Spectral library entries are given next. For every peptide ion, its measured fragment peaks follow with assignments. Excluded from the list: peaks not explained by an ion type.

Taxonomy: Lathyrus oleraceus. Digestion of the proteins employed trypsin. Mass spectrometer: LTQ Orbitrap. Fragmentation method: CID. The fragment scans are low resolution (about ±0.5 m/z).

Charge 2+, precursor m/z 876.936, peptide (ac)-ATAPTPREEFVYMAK
BEGIN PEAKS
[349.18, 14] [y(3)]
[512.20, 23] [y(4)]
[571.73, 8] [b(10)++]
[621.48, 19] [b(11)++]
[734.54, 28] [y(12)++]
[758.38, 15] [y(6)]
[759.55, 7] [y(6) isotope]
[820.57, 10] [y(14)++]
[868.07, 25] [p-H2O++]
[995.45, 28] [b(9)]
[996.48, 13] [b(9) isotope]
[1142.44, 41] [b(10)]
[1143.52, 25] [b(10) isotope]
[1213.59, 10] [a(11)]
[1241.53, 100] [b(11)]
[1242.58, 63] [b(11) isotope]
[1404.58, 53] [b(12)]
[1405.63, 35] [b(12) isotope]
[1467.67, 15] [y(12)]
[1468.64, 14] [y(12) isotope]
[1535.63, 42] [b(13)]
[1536.65, 27] [b(13) isotope]
[1606.65, 37] [b(14)]
[1607.64, 29] [b(14) isotope]
END PEAKS
Probability: 99%

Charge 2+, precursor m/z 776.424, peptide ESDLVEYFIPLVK
BEGIN PEAKS
[456.43, 96] [y(4)]
[544.16, 28] [b(5)]
[569.43, 35] [y(5)]
[716.49, 46] [y(6)]
[879.50, 48] [y(7)]
[983.42, 21] [b(8)]
[1008.53, 100] [y(8)]
[1096.41, 89] [b(9)]
[1107.56, 26] [y(9)]
[1405.53, 39] [b(12)]
END PEAKS
Probability: 90%

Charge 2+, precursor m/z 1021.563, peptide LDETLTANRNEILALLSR
BEGIN PEAKS
[559.46, 2] [y(5)]
[672.54, 2] [y(6)]
[785.58, 7] [y(7)]
[786.61, 3] [y(7) isotope]
[843.08, 13] [y(15)++]
[898.92, 33] [y(16)-H2O++]
[907.82, 100] [y(16)++]
[1257.60, 4] [b(11)]
[1258.59, 2] [b(11) isotope]
[1352.65, 2] [b(12)-H2O]
END PEAKS
Probability: 99%